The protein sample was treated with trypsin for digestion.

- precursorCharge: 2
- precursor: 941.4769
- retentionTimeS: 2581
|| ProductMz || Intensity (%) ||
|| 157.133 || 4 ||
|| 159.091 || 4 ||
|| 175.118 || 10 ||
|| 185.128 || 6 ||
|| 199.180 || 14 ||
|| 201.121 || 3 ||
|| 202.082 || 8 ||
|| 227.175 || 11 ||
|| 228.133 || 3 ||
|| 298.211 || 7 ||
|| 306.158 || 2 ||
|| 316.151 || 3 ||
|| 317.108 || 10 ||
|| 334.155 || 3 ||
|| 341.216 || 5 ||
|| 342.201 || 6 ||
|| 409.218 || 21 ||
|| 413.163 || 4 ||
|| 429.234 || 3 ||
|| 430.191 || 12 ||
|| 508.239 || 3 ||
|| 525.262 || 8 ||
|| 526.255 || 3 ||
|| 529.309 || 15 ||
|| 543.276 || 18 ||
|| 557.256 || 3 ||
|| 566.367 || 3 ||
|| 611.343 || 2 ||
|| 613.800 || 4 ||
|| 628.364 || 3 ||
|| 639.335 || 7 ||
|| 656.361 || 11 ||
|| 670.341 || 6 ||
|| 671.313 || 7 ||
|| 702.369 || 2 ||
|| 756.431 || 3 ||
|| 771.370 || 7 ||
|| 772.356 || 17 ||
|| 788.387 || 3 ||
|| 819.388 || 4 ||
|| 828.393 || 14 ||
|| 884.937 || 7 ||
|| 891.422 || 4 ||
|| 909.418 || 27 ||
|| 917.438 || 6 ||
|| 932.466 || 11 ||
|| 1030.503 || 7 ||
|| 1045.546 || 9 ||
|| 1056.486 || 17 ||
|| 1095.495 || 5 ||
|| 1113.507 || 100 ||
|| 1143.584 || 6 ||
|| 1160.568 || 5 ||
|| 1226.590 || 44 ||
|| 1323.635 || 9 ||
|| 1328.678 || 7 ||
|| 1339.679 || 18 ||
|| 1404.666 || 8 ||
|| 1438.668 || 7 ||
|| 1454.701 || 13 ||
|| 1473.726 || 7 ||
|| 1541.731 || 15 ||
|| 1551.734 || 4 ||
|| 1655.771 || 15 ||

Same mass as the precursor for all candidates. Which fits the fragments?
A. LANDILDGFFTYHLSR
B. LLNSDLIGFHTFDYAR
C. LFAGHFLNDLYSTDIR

B, sequence LLNSDLIGFHTFDYAR.

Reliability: almost certain, 99%
Peak assignments:
175.118 → y1
199.180 → a2
202.082 → NS internal
227.175 → b2
228.133 → LN internal
316.151 → SDL internal
317.108 → NSD internal
341.216 → b3
342.201 → DLI internal
409.218 → y3
429.234 → SDLI internal
430.191 → LNSD internal
525.262 → b5-H2O
543.276 → b5
557.256 → y9++
613.800 → y10++
628.364 → a6
639.335 → b6-NH3
656.361 → b6
670.341 → y11++
671.313 → y5
771.370 → y13++
772.356 → y6
819.388 → y14-H2O++
828.393 → y14++
884.937 → y15++
909.418 → y7
932.466 → prec-H2O++
1056.486 → y8
1095.495 → y9-H2O
1113.507 → y9
1226.590 → y10
1339.679 → y11
1454.701 → y12
1473.726 → b13
1541.731 → y13
1655.771 → y14